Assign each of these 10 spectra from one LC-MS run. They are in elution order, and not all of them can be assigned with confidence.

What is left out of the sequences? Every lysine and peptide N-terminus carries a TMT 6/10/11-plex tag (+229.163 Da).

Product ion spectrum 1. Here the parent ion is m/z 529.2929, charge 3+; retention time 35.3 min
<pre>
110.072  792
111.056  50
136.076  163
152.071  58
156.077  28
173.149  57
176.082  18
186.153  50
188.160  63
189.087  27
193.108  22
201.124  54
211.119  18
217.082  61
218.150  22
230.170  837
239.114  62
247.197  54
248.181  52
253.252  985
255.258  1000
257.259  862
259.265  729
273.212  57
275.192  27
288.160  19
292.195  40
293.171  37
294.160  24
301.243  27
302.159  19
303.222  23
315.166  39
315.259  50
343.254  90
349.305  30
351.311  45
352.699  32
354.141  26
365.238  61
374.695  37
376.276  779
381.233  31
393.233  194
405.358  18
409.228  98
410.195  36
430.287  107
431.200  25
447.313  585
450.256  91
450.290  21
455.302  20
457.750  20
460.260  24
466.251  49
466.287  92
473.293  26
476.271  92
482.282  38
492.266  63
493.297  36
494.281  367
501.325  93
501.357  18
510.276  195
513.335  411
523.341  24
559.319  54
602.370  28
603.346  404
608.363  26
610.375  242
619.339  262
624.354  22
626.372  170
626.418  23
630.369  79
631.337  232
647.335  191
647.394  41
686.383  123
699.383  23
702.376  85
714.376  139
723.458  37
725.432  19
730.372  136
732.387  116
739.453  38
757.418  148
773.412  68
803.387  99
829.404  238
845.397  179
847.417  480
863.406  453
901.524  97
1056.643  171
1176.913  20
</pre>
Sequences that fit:
- YTH(ox)TDIYAK [0.55]
Fragment annotation:
110.072,immonium H
136.076,immonium Y
230.170,whole tag
315.166,b3-18^2
365.238,a1
374.695,b4^2
376.276,y1
393.233,b1
430.287,y2-17
447.313,y2
466.287,a2
476.271,b2-18
494.281,b2
610.375,y3
619.339,a3
647.335,b3
723.458,y4
730.372,b4-18
845.397,b5-18
863.406,b5

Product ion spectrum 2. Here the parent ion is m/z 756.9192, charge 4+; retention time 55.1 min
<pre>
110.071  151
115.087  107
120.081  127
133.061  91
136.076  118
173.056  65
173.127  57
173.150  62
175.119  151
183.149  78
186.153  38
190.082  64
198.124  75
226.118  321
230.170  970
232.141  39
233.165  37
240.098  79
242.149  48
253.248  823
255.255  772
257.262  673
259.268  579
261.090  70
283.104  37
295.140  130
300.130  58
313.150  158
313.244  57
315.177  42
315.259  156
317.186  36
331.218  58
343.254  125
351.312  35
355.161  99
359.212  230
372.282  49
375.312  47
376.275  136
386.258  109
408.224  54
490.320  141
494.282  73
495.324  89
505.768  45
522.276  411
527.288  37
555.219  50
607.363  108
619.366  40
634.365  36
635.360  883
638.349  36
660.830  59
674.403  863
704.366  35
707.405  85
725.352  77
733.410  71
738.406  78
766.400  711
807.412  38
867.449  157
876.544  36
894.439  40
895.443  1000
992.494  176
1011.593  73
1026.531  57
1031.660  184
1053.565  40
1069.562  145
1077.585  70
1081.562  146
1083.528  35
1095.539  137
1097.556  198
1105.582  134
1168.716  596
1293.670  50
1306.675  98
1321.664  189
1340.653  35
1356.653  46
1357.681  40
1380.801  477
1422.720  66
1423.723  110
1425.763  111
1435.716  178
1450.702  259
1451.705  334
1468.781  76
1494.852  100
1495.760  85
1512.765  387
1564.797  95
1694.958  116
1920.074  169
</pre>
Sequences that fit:
- EYLMEPLPQSINPN(deam)HKPSNK [0.90]
- EYLMEPLPQSIN(deam)PNHKPSNK [0.05]
The site of the modification is ambiguous.
Chemical formula: C127[13C]12H221N30[15N]3O39S; Order not shown by the fragments: P8-Q9, S10-I11, P13-N14, P17-S18
Fragment annotation, assuming the first:
110.071,immonium H
136.076,immonium Y
230.170,whole tag
295.140,internal-PQS-18
313.150,internal-PQS
331.218,a1
359.212,b1
376.275,y1
490.320,y2
494.282,a2
522.276,b2
607.363,a3
635.360,b3
674.403,y4
707.405,internal-PN(deam)HK
738.406,a4
766.400,b4
867.449,a5
895.443,b5
992.494,b6
1031.660,y5
1077.585,a7
1105.582,b7
1168.716,y6
1380.801,y8
1494.852,y9
1694.958,y11
1920.074,y13

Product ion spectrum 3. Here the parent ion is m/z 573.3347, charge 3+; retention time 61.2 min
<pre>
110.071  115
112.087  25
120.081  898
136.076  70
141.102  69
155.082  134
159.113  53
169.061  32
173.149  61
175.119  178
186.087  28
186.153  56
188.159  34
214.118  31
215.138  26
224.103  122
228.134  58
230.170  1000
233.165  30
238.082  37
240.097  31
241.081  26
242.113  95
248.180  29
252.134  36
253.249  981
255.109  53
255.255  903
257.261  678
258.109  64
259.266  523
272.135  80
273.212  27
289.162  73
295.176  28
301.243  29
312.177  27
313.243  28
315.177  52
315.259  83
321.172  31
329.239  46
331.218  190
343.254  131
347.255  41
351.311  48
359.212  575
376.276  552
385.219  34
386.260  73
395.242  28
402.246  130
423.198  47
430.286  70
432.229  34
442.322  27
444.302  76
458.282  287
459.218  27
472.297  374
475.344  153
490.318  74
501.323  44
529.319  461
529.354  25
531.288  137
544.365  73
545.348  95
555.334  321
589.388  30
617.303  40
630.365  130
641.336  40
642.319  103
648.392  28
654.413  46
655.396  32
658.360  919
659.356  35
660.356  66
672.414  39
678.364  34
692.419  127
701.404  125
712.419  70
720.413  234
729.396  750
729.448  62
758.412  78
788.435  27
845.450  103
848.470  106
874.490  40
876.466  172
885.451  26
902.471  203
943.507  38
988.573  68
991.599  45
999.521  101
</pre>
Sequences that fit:
- EVAEAFLGQS(-h2o)VK [0.90]
Chemical formula: C73[13C]8H130N16[15N]2O22; Order not shown by the fragments: G8-Q9
Fragment annotation:
120.081,immonium F
230.170,whole tag
255.109,internal-GQS(-h2o)
331.218,a1
359.212,b1
376.276,y1
430.286,a2
458.282,b2
475.344,y2
501.323,a3
529.319,b3
544.365,y3
630.365,a4
654.413,y4-18
655.396,y4-17
658.360,b4
701.404,a5
712.419,y5-17
729.396,b5
729.448,y5
848.470,a6
876.466,b6

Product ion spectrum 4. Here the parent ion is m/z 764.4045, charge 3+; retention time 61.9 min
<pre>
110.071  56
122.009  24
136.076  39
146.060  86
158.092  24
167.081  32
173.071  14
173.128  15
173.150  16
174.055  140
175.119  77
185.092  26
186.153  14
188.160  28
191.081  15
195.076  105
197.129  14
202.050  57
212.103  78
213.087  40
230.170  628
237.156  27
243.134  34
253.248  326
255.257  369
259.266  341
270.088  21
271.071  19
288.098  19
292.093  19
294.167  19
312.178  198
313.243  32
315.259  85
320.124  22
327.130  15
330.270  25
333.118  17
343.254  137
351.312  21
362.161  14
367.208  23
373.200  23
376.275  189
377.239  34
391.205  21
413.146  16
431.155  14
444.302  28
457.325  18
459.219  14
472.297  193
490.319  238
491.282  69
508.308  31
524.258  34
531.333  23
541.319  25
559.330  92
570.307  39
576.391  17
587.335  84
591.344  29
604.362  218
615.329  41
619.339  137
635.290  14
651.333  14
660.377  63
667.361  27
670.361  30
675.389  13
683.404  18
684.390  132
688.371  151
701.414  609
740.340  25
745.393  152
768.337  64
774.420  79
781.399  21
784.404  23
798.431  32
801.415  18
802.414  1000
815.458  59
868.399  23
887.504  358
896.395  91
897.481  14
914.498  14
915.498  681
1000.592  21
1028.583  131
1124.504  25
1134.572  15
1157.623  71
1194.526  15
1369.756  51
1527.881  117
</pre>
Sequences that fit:
- IESEGGLIETW(diox)NPNNK [0.90]
Chemical formula: C94[13C]8H161N23[15N]2O34; Order not shown by the fragments: T10-W11
Fragment annotation:
212.103,internal-NP
230.170,whole tag
243.134,internal-IE
315.259,a1
320.124,internal-TW(diox)
333.118,internal-W(diox)N
343.254,b1
376.275,y1
444.302,a2
472.297,b2
490.319,y2
531.333,a3
541.319,b3-18
559.330,b3
587.335,y3-17
604.362,y3
660.377,a4
670.361,b4-18
683.404,y4-18
684.390,y4-17
688.371,b4
701.414,y4
745.393,b5
774.420,a6
784.404,b6-18
798.431,y5-17
802.414,b6
815.458,y5
887.504,a7
897.481,b7-18
915.498,b7
1000.592,a8
1028.583,b8
1134.572,y7
1157.623,b9

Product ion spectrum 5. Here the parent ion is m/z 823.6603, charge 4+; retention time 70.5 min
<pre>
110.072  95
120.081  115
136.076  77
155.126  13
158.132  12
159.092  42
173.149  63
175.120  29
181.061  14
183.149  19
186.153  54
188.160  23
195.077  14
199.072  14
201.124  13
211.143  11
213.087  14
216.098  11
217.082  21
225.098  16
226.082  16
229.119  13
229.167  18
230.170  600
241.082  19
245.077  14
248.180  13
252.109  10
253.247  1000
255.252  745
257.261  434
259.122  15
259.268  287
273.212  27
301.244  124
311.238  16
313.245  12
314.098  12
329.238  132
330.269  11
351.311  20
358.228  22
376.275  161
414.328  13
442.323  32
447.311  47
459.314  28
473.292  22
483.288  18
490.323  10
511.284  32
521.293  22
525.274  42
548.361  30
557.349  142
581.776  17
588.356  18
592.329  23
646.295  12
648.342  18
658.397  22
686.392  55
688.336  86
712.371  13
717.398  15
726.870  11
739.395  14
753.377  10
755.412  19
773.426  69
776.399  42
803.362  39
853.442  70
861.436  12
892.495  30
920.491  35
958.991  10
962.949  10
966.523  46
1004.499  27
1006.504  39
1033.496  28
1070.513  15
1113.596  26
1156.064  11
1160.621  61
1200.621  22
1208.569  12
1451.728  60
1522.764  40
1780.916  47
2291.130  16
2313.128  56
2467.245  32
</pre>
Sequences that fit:
- QYAFNLFSHNAPILSNGYNEEEM(ox)K selected as M+1 [0.40]
- QYAFNLFSHNAPILSN(deam)GYNEEEM(ox)K [0.35]
- QYAFNLFSHNAPILSNGYN(deam)EEEM(ox)K [0.05]
- QYAFNLFSHNAP(ox)ILSNGYNEEEMK selected as M+1 [0.05]
Fragment annotation, assuming the first:
110.072,immonium H
120.081,immonium F
136.076,immonium Y
230.170,whole tag
358.228,b1
376.275,y1
459.314,y2-64
521.293,b2
588.356,y3-64
592.329,b3
717.398,y4-64
739.395,b4
753.377,b11-17^2
853.442,b5
966.523,b6
1113.596,b7
1200.621,b8
1451.728,b10
1522.764,b11

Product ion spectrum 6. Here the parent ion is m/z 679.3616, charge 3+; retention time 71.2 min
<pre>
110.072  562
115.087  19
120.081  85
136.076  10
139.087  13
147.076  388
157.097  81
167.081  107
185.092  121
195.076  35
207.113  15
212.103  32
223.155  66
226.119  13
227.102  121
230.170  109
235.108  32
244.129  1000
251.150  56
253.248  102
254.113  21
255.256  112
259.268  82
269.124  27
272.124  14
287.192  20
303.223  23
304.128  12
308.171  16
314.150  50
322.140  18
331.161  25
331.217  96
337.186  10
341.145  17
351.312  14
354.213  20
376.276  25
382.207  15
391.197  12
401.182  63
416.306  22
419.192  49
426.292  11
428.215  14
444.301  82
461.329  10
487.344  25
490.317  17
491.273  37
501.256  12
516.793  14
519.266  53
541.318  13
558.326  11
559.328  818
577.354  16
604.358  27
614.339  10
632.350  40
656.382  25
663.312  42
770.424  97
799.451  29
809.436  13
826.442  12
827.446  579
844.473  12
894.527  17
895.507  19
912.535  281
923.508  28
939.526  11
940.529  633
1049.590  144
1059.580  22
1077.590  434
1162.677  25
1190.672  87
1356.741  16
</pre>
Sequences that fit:
- TIDPNGLHLPSFSPSPQ [0.99]
Chemical formula: C89[13C]4H143N22[15N]O28; Order not shown by the fragments: P10-S13
Fragment annotation:
110.072,immonium H
120.081,immonium F
147.076,y1
157.097,internal-PS-28
167.081,internal-PS-18
185.092,internal-PS
207.113,internal-SF-28
212.103,internal-PN
223.155,internal-LH-28
226.119,y2-18
227.102,y2-17
230.170,whole tag
235.108,internal-SF
244.129,y2
251.150,internal-LH
254.113,internal-SPS-18
269.124,internal-PNG
272.124,internal-SPS
303.223,a1
304.128,internal-SFS-18
308.171,internal-GLH
322.140,internal-SFS
331.161,y3
331.217,b1
382.207,internal-PNGL
416.306,a2
419.192,internal-PSFS
426.292,b2-18
428.215,y4
444.301,b2
519.266,internal-PNGLH
541.318,b3-18
559.328,b3
632.350,internal-PNGLHL
656.382,b4
770.424,b5
799.451,a6
809.436,b6-18
827.446,b6
912.535,a7
923.508,b7-17
940.529,b7
1049.590,a8
1059.580,b8-18
1077.590,b8
1162.677,a9
1190.672,b9
1356.741,b11-18

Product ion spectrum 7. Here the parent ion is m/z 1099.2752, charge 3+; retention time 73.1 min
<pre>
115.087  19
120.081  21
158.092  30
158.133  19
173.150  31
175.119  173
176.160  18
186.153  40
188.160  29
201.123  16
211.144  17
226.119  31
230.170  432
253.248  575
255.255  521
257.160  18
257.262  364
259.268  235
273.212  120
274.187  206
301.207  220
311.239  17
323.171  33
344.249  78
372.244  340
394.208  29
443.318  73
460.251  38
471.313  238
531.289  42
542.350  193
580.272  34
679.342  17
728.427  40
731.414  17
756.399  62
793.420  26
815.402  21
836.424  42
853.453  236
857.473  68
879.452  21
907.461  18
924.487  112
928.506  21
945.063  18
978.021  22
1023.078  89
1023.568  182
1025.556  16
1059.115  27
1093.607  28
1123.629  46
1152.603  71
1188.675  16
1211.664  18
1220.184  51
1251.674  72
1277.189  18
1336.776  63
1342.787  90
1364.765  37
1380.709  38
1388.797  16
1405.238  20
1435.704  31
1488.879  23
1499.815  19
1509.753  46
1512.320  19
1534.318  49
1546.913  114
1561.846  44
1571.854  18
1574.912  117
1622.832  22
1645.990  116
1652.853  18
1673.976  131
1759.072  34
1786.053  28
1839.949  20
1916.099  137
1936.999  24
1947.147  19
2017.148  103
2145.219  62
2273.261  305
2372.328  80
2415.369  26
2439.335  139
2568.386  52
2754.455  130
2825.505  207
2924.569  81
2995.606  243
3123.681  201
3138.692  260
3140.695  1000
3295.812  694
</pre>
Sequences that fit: no confident match

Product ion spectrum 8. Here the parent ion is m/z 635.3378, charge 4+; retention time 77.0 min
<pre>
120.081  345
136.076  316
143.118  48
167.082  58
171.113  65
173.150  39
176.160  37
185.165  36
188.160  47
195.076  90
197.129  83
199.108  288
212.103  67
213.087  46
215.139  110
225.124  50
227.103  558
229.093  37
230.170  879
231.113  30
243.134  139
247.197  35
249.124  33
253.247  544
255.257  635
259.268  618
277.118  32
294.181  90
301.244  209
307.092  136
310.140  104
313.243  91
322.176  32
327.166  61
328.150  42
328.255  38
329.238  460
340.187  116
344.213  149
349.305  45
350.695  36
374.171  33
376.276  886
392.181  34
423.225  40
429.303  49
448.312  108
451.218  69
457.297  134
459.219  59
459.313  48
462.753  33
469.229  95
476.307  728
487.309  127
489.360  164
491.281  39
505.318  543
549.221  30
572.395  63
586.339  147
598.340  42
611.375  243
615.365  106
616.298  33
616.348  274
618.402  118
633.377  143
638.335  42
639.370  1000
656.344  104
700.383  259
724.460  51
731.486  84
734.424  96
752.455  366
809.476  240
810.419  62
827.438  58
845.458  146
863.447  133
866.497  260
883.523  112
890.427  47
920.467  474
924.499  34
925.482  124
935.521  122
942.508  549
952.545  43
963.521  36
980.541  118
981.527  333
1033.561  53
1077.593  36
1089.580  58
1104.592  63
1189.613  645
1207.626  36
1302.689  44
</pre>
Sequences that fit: unknown

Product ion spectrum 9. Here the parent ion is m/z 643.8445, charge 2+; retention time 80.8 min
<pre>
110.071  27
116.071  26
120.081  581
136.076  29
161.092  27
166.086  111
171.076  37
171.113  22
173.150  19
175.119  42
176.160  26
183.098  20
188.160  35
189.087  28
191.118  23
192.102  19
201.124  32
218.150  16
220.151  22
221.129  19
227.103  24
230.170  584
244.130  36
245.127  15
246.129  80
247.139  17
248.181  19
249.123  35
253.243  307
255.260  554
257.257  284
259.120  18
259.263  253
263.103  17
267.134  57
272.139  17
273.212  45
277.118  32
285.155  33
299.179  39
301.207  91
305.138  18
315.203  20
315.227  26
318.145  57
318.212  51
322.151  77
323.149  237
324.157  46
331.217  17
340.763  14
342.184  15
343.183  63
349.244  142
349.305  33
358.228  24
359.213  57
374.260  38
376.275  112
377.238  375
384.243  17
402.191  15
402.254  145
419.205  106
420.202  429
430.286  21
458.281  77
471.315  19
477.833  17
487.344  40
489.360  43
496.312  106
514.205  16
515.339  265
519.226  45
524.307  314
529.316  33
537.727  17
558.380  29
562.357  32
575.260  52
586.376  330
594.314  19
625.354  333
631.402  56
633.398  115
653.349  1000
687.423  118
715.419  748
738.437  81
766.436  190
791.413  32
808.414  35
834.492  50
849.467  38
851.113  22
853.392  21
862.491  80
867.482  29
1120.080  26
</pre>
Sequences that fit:
- ATLAEFASTF [0.99]
Chemical formula: C57[13C]4H92N11[15N]O18; Order not shown by the fragments: A7-S8
Fragment annotation:
120.081,immonium F
166.086,y1
230.170,whole tag
249.123,y2-18
267.134,y2
273.212,a1
301.207,b1
374.260,a2
384.243,b2-18
402.254,b2
487.344,a3
515.339,b3
558.380,a4
586.376,b4
687.423,a5
715.419,b5
834.492,a6
862.491,b6

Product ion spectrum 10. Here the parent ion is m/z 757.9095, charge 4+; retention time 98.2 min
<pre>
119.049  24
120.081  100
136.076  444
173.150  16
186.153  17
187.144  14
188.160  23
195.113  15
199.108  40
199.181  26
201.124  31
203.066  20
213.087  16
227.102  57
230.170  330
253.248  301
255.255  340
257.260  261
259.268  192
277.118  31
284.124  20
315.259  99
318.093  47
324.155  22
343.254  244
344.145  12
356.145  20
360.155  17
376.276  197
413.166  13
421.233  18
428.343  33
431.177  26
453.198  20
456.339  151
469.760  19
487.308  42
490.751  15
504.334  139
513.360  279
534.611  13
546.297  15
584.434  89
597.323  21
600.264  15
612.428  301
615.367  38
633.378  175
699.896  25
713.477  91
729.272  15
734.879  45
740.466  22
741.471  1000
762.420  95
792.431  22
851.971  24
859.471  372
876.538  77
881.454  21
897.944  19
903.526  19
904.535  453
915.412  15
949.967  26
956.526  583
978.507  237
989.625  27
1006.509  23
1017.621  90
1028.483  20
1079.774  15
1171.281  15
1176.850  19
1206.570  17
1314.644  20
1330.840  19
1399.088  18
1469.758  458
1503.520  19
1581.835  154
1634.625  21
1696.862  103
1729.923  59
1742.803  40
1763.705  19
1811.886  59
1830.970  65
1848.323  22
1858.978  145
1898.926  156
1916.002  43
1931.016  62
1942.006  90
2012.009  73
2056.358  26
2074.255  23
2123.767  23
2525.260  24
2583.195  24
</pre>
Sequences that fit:
- LIGVEYIISDDIFETLPPEEQK, carrying a sodium ion in place of a proton (+21.982 Da) at an undetermined site [0.90]
Fragment annotation:
120.081,immonium F
136.076,immonium Y
195.113,internal-PP
199.108,internal-PE-28
201.124,internal-IS
203.066,internal-SD
227.102,internal-PE
230.170,whole tag
277.118,internal-FE
315.259,a1
324.155,internal-PPE
343.254,b1
356.145,internal-PEE
376.276,y1
421.233,y5-18^2
428.343,a2
453.198,internal-PPEE
456.339,b2
469.760,y6-18^2
487.308,y2-17
504.334,y2
513.360,b3
584.434,a4
612.428,b4
615.367,y3-18
633.378,y3
713.477,a5
741.471,b5
762.420,y4
859.471,y5
876.538,a6
904.535,b6
949.967,y14^2
956.526,y6
989.625,a7
1006.509,y15^2
1017.621,b7
1469.758,b11
1696.862,y12
1729.923,b13
1811.886,y13
1830.970,a14
1858.978,b14
1898.926,y14
1942.006,b15-18
2012.009,y15

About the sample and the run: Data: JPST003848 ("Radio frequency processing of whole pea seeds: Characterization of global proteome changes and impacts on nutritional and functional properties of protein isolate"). The sample originates from Lathyrus oleraceus subsp. oleraceus. Recorded for this sample: material: seed protein isolate. Digestion was done with trypsin. Source instrument: Q Exactive.